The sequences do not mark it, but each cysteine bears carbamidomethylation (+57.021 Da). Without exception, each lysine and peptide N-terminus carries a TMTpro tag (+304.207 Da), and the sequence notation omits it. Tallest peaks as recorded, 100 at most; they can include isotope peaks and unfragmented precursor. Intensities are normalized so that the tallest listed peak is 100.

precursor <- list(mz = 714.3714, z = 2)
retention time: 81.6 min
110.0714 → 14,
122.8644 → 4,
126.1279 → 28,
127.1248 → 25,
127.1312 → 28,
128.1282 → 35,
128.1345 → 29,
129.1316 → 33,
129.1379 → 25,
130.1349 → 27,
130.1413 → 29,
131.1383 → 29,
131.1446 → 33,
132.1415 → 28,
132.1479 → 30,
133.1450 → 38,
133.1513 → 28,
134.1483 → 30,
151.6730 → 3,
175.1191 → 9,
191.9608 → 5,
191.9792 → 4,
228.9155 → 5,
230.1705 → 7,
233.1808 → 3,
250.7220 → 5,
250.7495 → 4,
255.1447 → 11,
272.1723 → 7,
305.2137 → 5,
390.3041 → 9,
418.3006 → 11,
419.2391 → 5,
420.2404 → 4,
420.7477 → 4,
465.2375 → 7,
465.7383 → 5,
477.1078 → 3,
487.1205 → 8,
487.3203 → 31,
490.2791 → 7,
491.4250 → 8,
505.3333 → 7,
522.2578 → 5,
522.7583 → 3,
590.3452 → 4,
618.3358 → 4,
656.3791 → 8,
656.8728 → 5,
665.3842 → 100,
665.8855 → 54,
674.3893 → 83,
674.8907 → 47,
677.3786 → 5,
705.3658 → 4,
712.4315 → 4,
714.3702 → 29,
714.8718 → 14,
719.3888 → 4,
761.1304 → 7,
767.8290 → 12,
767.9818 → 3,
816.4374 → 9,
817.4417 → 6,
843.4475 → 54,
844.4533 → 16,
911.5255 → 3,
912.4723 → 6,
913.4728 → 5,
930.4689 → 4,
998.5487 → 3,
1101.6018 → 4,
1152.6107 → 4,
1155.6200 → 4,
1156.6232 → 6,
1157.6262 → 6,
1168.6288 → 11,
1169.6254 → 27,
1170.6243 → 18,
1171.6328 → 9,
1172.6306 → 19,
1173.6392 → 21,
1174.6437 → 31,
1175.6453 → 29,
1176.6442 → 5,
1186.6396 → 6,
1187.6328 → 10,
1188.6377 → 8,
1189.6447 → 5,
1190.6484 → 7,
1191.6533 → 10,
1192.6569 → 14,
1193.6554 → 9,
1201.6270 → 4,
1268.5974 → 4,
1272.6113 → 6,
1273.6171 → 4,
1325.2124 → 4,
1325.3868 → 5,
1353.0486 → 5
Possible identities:
1. LS(ph)PQQAFPR	99%
Formula: C55[13C]7H100N15[15N]2O19P
Precursor error: -0.8 ppm
Share of listed intensity explained: 59%
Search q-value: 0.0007
Protein's organism: Mus musculus
Measured neutral mass: 1426.728 Da
Peak annotations: [(665.3842, "precursor-H3PO4++"), (665.8855, "precursor-H3PO4++ isotope"), (843.4475, "y7"), (133.1450, "reporter ion"), (128.1282, "reporter ion"), (131.1446, "reporter ion"), (129.1316, "reporter ion"), (487.3203, "b2-H3PO4"), (134.1483, "reporter ion"), (132.1479, "reporter ion"), (714.3702, "precursor++"), (128.1345, "reporter ion"), (131.1383, "reporter ion"), (130.1413, "reporter ion"), (127.1312, "reporter ion"), (133.1513, "reporter ion"), (132.1415, "reporter ion"), (126.1279, "reporter ion"), (130.1349, "reporter ion"), (127.1248, "reporter ion"), (129.1379, "reporter ion"), (844.4533, "y7 isotope"), (714.8718, "precursor++ isotope"), (255.1447, "y2-NH3"), (418.3006, "b1"), (390.3041, "a1"), (175.1191, "y1"), (272.1723, "y2"), (490.2791, "y4"), (912.4723, "y8-H3PO4"), (305.2137, "tag ion"), (913.4728, "y8-H3PO4 isotope"), (419.2391, "y3"), (618.3358, "y5"), (712.4315, "b4-H3PO4"), (705.3658, "precursor-H2O++"), (911.5255, "b6-H3PO4")]

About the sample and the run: The analysed material came from Mus musculus. The sample: material: whole brain; time: postnatal day 21; extract: phosphopeptide immunoaffinity enrichment. Digestion enzyme: trypsin. Spectra were recorded on Orbitrap Fusion using HCD fragmentation.